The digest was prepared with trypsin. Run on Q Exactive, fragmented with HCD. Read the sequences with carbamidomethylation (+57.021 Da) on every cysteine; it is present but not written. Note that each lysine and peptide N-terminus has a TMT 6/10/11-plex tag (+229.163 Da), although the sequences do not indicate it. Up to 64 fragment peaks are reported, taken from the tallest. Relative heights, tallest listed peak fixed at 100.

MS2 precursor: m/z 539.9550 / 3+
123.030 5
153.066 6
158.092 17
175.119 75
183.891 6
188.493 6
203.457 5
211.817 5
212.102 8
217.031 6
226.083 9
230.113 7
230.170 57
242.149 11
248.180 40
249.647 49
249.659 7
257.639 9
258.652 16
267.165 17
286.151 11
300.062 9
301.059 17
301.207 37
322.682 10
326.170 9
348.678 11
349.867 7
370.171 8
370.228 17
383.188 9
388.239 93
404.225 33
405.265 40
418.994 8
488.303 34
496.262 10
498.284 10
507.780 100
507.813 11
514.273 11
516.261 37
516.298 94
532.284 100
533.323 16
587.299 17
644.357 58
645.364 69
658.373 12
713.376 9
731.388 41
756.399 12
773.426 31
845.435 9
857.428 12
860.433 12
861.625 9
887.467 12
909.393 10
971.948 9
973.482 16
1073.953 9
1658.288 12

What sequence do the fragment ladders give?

The 3+ precursor at m/z 539.9550 corresponds to a neutral mass of 1616.843 Da.

y ladder as read from the C-terminus, with water plus a proton (19.018) as the base:
y1 175.119: +156.101 = R
y3 404.225: +229.106 = maybe Q + T; order not shown
y4 532.284: +128.059 = Q
y5 645.364: +113.080 = L/I
y6 773.426: +128.062 = Q
y7 887.467: +114.041 = N
Whole peptide (MH+) minus the last y ion: 730.38 = an unread stretch

b series from the N-terminal end, starting value H+ (1.007):
b1 301.207: +300.200 = A with the terminal +229.16
b2 388.239: +87.032 = S
b3 516.298: +128.059 = Q
b4 644.357: +128.059 = Q
b5 731.388: +87.031 = S
b6 845.435: +114.047 = N
b7 973.482: +128.047 = Q

Reading, N- to C-terminus: ASQQSNQLQ[229.106]R (unresolved stretches are given as masses). L stands for leucine or isoleucine, which have the same mass.

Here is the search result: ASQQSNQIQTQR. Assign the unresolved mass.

TQ weighs 229.106, for the gap of 229.106.
Peptide mass: 1616.843 Da (calculated).

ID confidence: near certain
Peaks accounted for: 158.092 y1-NH3, 175.119 y1, 212.102 int(QT-H2O), 230.113 int(QT), 230.170 whole tag, 242.149 int(QI), 257.639 y4-H2O++, 286.151 y2-NH3, 301.207 b1, 370.228 b2-H2O, 388.239 b2, 404.225 y3, 488.303 a3, 498.284 b3-H2O, 514.273 y4-H2O, 516.298 b3, 532.284 y4, 644.357 b4, 645.364 y5, 713.376 b5-H2O, 731.388 b5, 756.399 y6-NH3, 773.426 y6, 845.435 b6, 887.467 y7, 973.482 b7